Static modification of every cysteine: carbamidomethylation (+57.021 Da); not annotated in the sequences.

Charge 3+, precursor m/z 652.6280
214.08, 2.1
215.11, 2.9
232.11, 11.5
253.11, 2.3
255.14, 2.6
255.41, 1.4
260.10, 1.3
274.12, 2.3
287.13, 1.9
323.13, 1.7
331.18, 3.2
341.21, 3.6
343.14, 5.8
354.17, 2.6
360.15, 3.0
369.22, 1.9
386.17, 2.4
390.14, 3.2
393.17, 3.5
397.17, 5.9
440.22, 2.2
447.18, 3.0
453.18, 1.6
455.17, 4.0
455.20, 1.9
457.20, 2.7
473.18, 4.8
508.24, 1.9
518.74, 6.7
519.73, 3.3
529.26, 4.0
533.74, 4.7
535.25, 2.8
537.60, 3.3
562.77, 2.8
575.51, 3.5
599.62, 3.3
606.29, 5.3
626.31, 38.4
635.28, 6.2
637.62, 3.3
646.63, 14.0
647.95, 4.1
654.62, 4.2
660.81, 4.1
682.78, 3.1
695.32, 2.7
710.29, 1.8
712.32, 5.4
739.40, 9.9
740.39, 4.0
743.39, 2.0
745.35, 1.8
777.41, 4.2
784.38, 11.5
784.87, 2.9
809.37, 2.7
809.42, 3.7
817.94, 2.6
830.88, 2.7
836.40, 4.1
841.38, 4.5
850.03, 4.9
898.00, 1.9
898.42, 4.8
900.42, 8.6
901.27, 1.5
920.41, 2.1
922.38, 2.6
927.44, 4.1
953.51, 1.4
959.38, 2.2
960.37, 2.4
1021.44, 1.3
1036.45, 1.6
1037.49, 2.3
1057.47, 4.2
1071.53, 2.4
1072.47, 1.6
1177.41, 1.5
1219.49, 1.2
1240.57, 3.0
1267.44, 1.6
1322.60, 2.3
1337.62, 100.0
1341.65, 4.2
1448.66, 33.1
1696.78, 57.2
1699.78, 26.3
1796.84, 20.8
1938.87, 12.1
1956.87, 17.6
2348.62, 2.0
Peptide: not identified

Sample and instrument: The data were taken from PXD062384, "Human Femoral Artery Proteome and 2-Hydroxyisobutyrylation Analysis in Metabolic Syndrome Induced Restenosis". Material from Homo sapiens was analysed. Proteins were digested with trypsin. Data were collected on timsTOF Pro. Peaks come from MaxQuant's processed lists, in which most multiply charged fragments are given as 1+.